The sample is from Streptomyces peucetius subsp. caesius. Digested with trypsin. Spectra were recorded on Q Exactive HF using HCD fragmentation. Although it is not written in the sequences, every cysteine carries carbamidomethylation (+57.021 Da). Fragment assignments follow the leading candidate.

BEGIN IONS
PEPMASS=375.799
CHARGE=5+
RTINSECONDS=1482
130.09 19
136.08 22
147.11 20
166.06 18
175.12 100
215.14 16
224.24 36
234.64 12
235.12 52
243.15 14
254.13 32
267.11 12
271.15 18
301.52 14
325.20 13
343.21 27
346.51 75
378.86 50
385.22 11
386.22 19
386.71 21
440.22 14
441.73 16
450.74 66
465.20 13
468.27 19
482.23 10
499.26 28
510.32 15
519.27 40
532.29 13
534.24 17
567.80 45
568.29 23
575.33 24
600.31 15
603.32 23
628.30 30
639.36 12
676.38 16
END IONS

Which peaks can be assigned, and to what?
y3+++ at 130.09, y1 at 175.12, y4-NH3++ at 234.64, internal PH at 235.12, y4++ at 243.15, b2-NH3 at 254.13, internal HE at 267.11, b2 at 271.15, y9+++ at 346.51, y10+++ at 378.86, y7++ at 386.22, y8-H2O++ at 441.73, y8++ at 450.74, y4-NH3 at 468.27, b4-NH3 at 482.23, b4 at 499.26, y9++ at 519.27, y10++ at 567.80, a5 at 600.31, b5 at 628.30

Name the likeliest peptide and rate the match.
NRLDEIPHETANPGRR
Match probability: 0.99
Also possible: none close

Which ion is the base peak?
m/z: 175.12 | Ion: y1 | Description: the last residue (R), charge 1+

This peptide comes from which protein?
Insulinase family protein (OGH68_27900, A0ABY6IIH3), residues 140 to 155.

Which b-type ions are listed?
b2, b4 and b5.

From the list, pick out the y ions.
y1, y3, y4, y7, y8, y9 and y10.